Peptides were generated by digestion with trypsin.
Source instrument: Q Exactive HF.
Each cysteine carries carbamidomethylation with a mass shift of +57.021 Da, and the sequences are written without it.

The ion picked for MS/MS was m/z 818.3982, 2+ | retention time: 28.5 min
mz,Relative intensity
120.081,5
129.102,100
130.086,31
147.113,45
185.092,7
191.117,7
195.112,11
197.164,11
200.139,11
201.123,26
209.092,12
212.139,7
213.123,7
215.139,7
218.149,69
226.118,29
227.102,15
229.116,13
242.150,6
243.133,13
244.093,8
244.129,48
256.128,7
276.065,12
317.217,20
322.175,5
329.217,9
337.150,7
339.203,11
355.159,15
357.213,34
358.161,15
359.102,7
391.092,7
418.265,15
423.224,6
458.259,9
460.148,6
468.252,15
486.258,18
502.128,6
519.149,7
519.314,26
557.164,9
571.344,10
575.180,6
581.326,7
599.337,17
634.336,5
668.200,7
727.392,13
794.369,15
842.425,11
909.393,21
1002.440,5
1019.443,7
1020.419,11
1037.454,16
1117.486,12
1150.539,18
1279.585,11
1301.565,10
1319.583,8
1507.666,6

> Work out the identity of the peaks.
147.113 (y1); 218.149 (y2); 317.217 (y3); 418.265 (y4); 519.314 (y5); 634.336 (y6); 794.369 (y7); 909.393 (y8); 1037.454 (y9); 1150.539 (y10); 1279.585 (y11); 244.129 (b2); 357.213 (b3); 486.258 (b4); 599.337 (b5); 727.392 (b6); 842.425 (b7); 1002.440 (b8); 1117.486 (b9); 1319.583 (b11); 129.102 (y1-H2O); 130.086 (y1-NH3); 200.139 (y2-H2O); 201.123 (y2-NH3); 1019.443 (y9-H2O); 1020.419 (y9-NH3); 226.118 (b2-H2O); 227.102 (b2-NH3); 339.203 (b3-H2O); 468.252 (b4-H2O); 581.326 (b5-H2O); 1301.565 (b11-H2O); 329.217 (a3); 458.259 (a4); 571.344 (a5); 215.139 (int(IE-CO)); 229.116 (int(DI)); 242.150 (int(LQ)); 243.133 (int(IE)); 244.093 (int(QD)); 276.065 (int(DC)); 358.161 (int(DIE)); 391.092 (int(DCD)); 519.149 (int(QDCD))

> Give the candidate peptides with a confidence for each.
KDIELQDCDTTVAK
Certainty: 99%